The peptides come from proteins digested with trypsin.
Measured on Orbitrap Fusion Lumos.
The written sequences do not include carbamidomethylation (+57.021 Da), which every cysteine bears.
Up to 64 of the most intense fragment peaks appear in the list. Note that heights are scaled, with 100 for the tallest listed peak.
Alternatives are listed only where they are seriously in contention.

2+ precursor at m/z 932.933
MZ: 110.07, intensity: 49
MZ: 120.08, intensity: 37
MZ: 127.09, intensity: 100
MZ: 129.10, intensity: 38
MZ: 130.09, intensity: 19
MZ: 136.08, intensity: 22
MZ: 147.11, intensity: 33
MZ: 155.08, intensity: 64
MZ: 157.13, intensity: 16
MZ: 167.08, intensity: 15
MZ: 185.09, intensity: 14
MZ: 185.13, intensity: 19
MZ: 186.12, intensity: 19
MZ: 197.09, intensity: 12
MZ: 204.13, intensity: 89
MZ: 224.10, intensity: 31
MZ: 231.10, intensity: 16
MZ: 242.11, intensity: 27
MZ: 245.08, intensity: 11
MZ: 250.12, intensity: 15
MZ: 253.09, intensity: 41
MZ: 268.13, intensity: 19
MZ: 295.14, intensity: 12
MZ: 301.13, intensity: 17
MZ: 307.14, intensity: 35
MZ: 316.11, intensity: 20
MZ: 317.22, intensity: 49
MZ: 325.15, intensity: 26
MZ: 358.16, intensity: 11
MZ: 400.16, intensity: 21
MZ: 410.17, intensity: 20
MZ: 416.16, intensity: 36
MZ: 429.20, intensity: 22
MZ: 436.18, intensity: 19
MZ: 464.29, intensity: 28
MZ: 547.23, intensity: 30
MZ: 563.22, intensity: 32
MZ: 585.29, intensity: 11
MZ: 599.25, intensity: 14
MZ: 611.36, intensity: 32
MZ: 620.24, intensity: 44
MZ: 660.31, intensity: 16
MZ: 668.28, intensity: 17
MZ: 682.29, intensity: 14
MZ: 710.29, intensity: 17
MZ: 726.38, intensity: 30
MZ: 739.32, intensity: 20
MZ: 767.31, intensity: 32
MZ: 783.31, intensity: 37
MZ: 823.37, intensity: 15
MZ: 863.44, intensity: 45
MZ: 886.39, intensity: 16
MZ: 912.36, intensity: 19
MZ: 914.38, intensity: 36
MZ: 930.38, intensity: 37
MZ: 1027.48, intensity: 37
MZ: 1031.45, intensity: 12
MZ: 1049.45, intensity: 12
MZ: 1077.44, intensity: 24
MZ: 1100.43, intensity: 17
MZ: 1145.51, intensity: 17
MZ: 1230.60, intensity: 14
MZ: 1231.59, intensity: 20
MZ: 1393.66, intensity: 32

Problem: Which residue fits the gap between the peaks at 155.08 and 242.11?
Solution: Gap 87.03: serine (S), residue mass 87.03.

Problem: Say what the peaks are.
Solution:
- 110.07: imm(H)
- 120.08: imm(F)
- 127.09: a_2
- 129.10: y_1-H2O
- 130.09: y_1-NH3
- 136.08: imm(Y)
- 147.11: y_1
- 155.08: b_2
- 167.08: internal PS-H2O
- 185.09: internal PS
- 186.12: y_2-H2O
- 204.13: y_2
- 224.10: b_3-H2O
- 231.10: internal TE
- 242.11: b_3
- 253.09: internal HD
- 295.14: internal FF
- 301.13: internal YH
- 317.22: y_3
- 325.15: b_4-H2O
- 400.16: internal HDF
- 410.17: internal DFF
- 416.16: internal YHD
- 464.29: y_4
- 547.23: internal HDFF
- 563.22: internal FYHD
- 611.36: y_5
- 726.38: y_6
- 863.44: y_7
- 1230.60: y_10
- 1393.66: y_11

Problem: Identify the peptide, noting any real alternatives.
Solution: GPSTEYGFYHDFFLGK (very strong, 99%)